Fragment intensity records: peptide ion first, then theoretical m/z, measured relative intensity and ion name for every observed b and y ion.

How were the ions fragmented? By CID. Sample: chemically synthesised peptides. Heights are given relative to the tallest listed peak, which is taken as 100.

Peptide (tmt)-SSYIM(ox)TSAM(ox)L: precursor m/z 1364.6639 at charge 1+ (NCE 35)
404.23	4	b(2)
538.25	1	y(5)
567.30	30	b(3)
680.38	63	b(4)
685.29	3	y(6)
798.37	2	y(7)
827.42	39	b(5)
928.46	41	b(6)
961.44	3	y(8)
1015.50	53	b(7)
1048.47	3	y(9)
1086.53	100	b(8)
1233.57	96	b(9)

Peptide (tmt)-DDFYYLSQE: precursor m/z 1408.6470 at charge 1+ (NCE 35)
460.22	25	b(2)
607.29	23	b(3)
770.36	57	b(4)
933.42	100	b(5)
1046.50	83	b(6)
1133.54	32	b(7)
1261.59	30	b(8)

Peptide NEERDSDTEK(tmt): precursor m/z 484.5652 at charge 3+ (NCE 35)
244.09	20	b(2)
303.69	16	y(3)²⁺
366.15	6	b(6)²⁺
373.14	4	b(3)
376.28	71	y(1)
404.72	6	y(5)²⁺
423.66	22	b(7)²⁺
462.23	45	y(6)²⁺
474.19	39	b(8)²⁺
505.32	35	y(2)
529.24	2	b(4)
538.71	22	b(9)²⁺
540.28	14	y(7)²⁺
604.80	100	y(8)²⁺
606.37	27	y(3)
644.26	6	b(5)
669.32	8	y(9)²⁺
721.39	2	y(4)
731.30	2	b(6)
846.32	10	b(7)
947.37	2	b(8)

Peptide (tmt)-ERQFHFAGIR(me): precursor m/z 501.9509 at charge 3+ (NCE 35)
189.13	16	y(1)
258.16	10	b(2)²⁺
302.22	2	y(2)
322.19	10	b(3)²⁺
357.71	12	y(6)²⁺
359.21	14	b(1)
395.72	5	b(4)²⁺
430.28	34	y(4)
431.24	11	y(7)²⁺
464.25	24	b(5)²⁺
515.31	10	b(2)
537.79	18	b(6)²⁺
573.31	32	b(7)²⁺
577.35	47	y(5)
601.82	100	b(8)²⁺
643.37	3	b(3)
658.36	58	b(9)²⁺
714.40	13	y(6)
790.44	2	b(4)
861.47	5	y(7)
927.50	1	b(5)
989.53	4	y(8)

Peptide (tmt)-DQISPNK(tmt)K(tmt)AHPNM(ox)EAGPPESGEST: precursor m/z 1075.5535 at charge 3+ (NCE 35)
345.20	5	b(1)
473.26	3	b(2)
586.34	5	b(3)
621.37	2	b(7)²⁺
673.37	7	b(4)
706.29	4	y(7)
800.00	9	b(8)²⁺
803.34	30	y(8)
813.84	1	y(16)²⁺
835.51	16	b(9)²⁺
860.36	12	y(9)
884.47	2	b(6)
904.04	100	b(10)²⁺
931.40	7	y(10)
952.57	2	b(11)²⁺
992.47	1	y(17)²⁺
1009.59	8	b(12)²⁺
1083.11	1	b(13)²⁺
1147.63	15	b(14)²⁺
1171.10	3	y(18)²⁺
1183.15	20	b(15)²⁺
1207.48	1	y(12)
1211.66	32	b(16)²⁺
1228.12	4	y(19)²⁺
1241.73	1	b(7)
1260.19	3	b(17)²⁺
1276.64	5	y(20)²⁺
1320.16	6	y(21)²⁺
1321.52	2	y(13)
1373.23	2	b(19)²⁺
1376.70	2	y(22)²⁺
1418.57	15	y(14)
1440.73	6	y(23)²⁺
1555.63	1	y(15)
1626.67	1	y(16)
1670.02	1	b(9)
1807.08	1	b(10)